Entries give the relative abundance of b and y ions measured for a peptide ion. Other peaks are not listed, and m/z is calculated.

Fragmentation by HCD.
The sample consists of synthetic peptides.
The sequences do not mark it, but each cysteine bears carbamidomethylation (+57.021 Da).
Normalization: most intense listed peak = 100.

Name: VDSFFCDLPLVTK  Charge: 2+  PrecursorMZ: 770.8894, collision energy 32
147.113 ... 21 <y1>
215.103 ... 50 <b2>
248.160 ... 53 <y2>
302.135 ... 36 <b3>
347.229 ... 23 <y3>
449.203 ... 6 <b4>
460.313 ... 4 <y4>
473.257 ... 4 <y8^2>
546.792 ... 9 <y9^2>
557.366 ... 100 <y5>
596.271 ... 3 <b5>
670.450 ... 28 <y6>
785.477 ... 44 <y7>
871.329 ... 5 <b7>
945.507 ... 87 <y8>
984.413 ... 5 <b8>
1092.576 ... 74 <y9>
1194.550 ... 3 <b10>
1239.644 ... 12 <y10>
1326.676 ... 11 <y11>
1441.703 ... 11 <y12>

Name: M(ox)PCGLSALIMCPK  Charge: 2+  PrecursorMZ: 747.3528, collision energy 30
147.113 ... 21 <y1>
244.166 ... 93 <y2>
245.095 ... 27 <b2>
404.196 ... 57 <y3>
405.126 ... 17 <b3>
462.148 ... 6 <b4>
535.237 ... 56 <y4>
575.232 ... 9 <b5>
625.309 ... 4 <y11^2>
648.321 ... 43 <y5>
673.835 ... 46 <y12^2>
761.405 ... 48 <y6>
832.442 ... 44 <y7>
846.385 ... 18 <b8>
919.474 ... 100 <y8>
959.469 ... 12 <b9>
1032.558 ... 23 <y9>
1089.579 ... 72 <y10>
1249.610 ... 34 <y11>
1346.663 ... 19 <y12>

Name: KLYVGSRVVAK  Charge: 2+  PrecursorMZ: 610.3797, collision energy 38
147.113 ... 17 <y1>
218.150 ... 10 <y2>
242.186 ... 10 <b2>
317.218 ... 5 <y3>
405.250 ... 5 <b3>
716.441 ... 50 <y7>
804.473 ... 7 <b7>
815.510 ... 48 <y8>
978.573 ... 100 <y9>
1073.647 ... 6 <b10>
1091.657 ... 45 <y10>

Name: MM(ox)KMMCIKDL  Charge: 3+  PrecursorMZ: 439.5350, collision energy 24
132.102 ... 48 <y1>
244.658 ... 1 <y4^2>
247.129 ... 6 <y2>
269.613 ... 1 <b4^2>
279.083 ... 5 <b2>
324.673 ... 3 <y5^2>
335.133 ... 1 <b5^2>
375.224 ... 14 <y3>
390.193 ... 3 <y6^2>
407.178 ... 5 <b3>
415.148 ... 2 <b6^2>
488.308 ... 11 <y4>
519.761 ... 33 <y8^2>
535.738 ... 3 <b8^2>
538.219 ... 5 <b4>
593.279 ... 100 <y9^2>
648.339 ... 16 <y5>
779.379 ... 5 <y6>
829.290 ... 2 <b6>
910.419 ... 5 <y7>
942.374 ... 3 <b7>

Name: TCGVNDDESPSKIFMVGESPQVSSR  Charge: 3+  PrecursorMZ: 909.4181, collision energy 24
175.119 ... 10 <y1>
262.086 ... 21 <b2>
319.107 ... 15 <b3>
349.183 ... 9 <y3>
418.175 ... 18 <b4>
662.322 ... 5 <y12^2>
673.363 ... 30 <y6>
702.309 ... 11 <b13^2>
760.395 ... 27 <y7>
762.272 ... 5 <b7>
841.363 ... 8 <b15^2>
874.954 ... 10 <y16^2>
889.437 ... 11 <y8>
890.898 ... 15 <b16^2>
918.470 ... 8 <y17^2>
919.408 ... 7 <b17^2>
946.459 ... 100 <y9>
978.347 ... 8 <b9>
982.991 ... 12 <y18^2>
1027.446 ... 8 <b19^2>
1040.504 ... 16 <y19^2>
1045.527 ... 32 <y10>
1098.018 ... 5 <y20^2>
1155.039 ... 37 <y21^2>
1176.568 ... 26 <y11>
1204.574 ... 12 <y22^2>
1233.084 ... 53 <y23^2>
1323.636 ... 17 <y12>

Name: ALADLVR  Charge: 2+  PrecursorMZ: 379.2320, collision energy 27
175.119 ... 7 <y1>
185.128 ... 22 <b2>
256.166 ... 1 <b3>
274.187 ... 2 <y2>
287.171 ... 1 <y5^2>
343.713 ... 2 <y6^2>
387.271 ... 20 <y3>
502.298 ... 21 <y4>
573.336 ... 100 <y5>
686.420 ... 5 <y6>

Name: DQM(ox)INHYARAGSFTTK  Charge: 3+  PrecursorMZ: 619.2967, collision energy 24
147.113 ... 8 <y1>
244.093 ... 13 <b2>
248.160 ... 3 <y2>
391.128 ... 7 <b3>
469.756 ... 3 <y9^2>
504.212 ... 2 <b4>
551.288 ... 6 <y10^2>
573.261 ... 2 <b9^2>
619.817 ... 100 <y11^2>
637.291 ... 1 <b11^2>
640.330 ... 1 <y6>
676.839 ... 22 <y12^2>
680.807 ... 2 <b12^2>
711.367 ... 2 <y7>
733.381 ... 22 <y13^2>
754.341 ... 2 <b13^2>
755.314 ... 3 <b6>
804.865 ... 5 <b14^2>
806.899 ... 31 <y14^2>
855.389 ... 8 <b15^2>
918.377 ... 1 <b7>

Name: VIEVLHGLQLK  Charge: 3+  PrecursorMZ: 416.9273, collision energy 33
147.113 ... 46 <y1>
213.160 ... 23 <b2>
260.197 ... 32 <y2>
342.202 ... 30 <b3>
348.214 ... 100 <y6^2>
388.255 ... 12 <y3>
404.756 ... 37 <y7^2>
454.290 ... 20 <y8^2>
501.340 ... 12 <y4>
518.811 ... 29 <y9^2>
558.361 ... 97 <y5>
575.353 ... 13 <y10^2>
695.420 ... 80 <y6>
748.435 ... 1 <b7>
808.504 ... 36 <y7>
907.572 ... 14 <y8>
1036.615 ... 6 <y9>

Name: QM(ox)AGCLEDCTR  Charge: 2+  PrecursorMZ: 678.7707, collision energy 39
175.119 ... 41 <y1>
276.101 ... 13 <b2>
276.167 ... 14 <y2>
404.160 ... 17 <b4>
436.197 ... 100 <y3>
551.224 ... 58 <y4>
680.267 ... 72 <y5>
793.351 ... 58 <y6>
953.382 ... 29 <y7>
1010.403 ... 67 <y8>
1081.440 ... 94 <y9>

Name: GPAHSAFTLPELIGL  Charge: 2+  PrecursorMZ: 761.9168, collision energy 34
132.102 ... 12 <y1>
155.081 ... 3 <b2>
189.123 ... 21 <y2>
226.119 ... 3 <b3>
302.207 ... 14 <y3>
363.178 ... 10 <b4>
385.185 ... 2 <b8^2>
415.292 ... 2 <y4>
441.727 ... 10 <b9^2>
450.210 ... 10 <b5>
490.253 ... 14 <b10^2>
521.247 ... 12 <b6>
554.775 ... 16 <b11^2>
611.317 ... 6 <b12^2>
641.387 ... 9 <y6>
649.361 ... 1 <y12^2>
668.315 ... 17 <b7>
769.363 ... 24 <b8>
882.447 ... 100 <b9>
979.500 ... 2 <b10>
1108.542 ... 53 <b11>
1221.626 ... 25 <b12>
1334.710 ... 1 <b13>
1391.732 ... 1 <b14>

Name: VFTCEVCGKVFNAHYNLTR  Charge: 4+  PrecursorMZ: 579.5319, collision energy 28
175.119 ... 2 <y1>
247.144 ... 14 <b2>
348.192 ... 2 <b3>
402.212 ... 4 <y6^2>
437.730 ... 1 <y7^2>
494.752 ... 1 <y8^2>
503.294 ... 4 <y4>
527.265 ... 4 <y13^3>
560.288 ... 4 <y14^3>
568.286 ... 5 <y9^2>
603.302 ... 5 <y15^3>
617.820 ... 4 <y10^2>
656.645 ... 26 <y16^3>
666.357 ... 10 <y5>
681.867 ... 1 <y11^2>
690.328 ... 100 <y17^3>
710.378 ... 7 <y12^2>
739.351 ... 26 <y18^3>
790.394 ... 20 <y13^2>
803.416 ... 4 <y6>
839.928 ... 11 <y14^2>
874.453 ... 1 <y7>
904.449 ... 14 <y15^2>
984.464 ... 4 <y16^2>
988.496 ... 2 <y8>
1135.564 ... 1 <y9>

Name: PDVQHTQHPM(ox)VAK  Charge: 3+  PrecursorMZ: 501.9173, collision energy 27
147.113 ... 20 <y1>
213.087 ... 48 <b2>
218.150 ... 8 <y2>
281.157 ... 12 <y5^2>
289.140 ... 3 <b5^2>
312.155 ... 13 <b3>
317.218 ... 4 <y3>
339.664 ... 5 <b6^2>
349.686 ... 5 <y6^2>
403.693 ... 10 <b7^2>
413.716 ... 3 <y7^2>
440.214 ... 11 <b4>
464.239 ... 19 <y8^2>
472.223 ... 27 <b8^2>
520.749 ... 2 <b9^2>
532.769 ... 30 <y9^2>
561.307 ... 45 <y5>
577.273 ... 10 <b5>
594.267 ... 20 <b10^2>
596.798 ... 16 <y10^2>
643.801 ... 19 <b11^2>
646.332 ... 58 <y11^2>
678.321 ... 5 <b6>
679.320 ... 41 <b12^2>
698.365 ... 17 <y6>
703.846 ... 100 <y12^2>
806.379 ... 8 <b7>
826.424 ... 6 <y7>
927.472 ... 7 <y8>
943.438 ... 9 <b8>
1064.531 ... 4 <y9>

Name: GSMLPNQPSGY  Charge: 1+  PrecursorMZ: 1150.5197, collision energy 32
145.061 ... 2 <b2>
182.081 ... 9 <y1>
239.103 ... 7 <y2>
276.101 ... 19 <b3>
326.135 ... 17 <y3>
389.185 ... 10 <b4>
423.187 ... 100 <y4>
486.238 ... 4 <b5>
551.246 ... 14 <y5>
600.281 ... 8 <b6>
665.289 ... 4 <y6>
728.340 ... 10 <b7>
762.342 ... 51 <y7>
875.426 ... 6 <y8>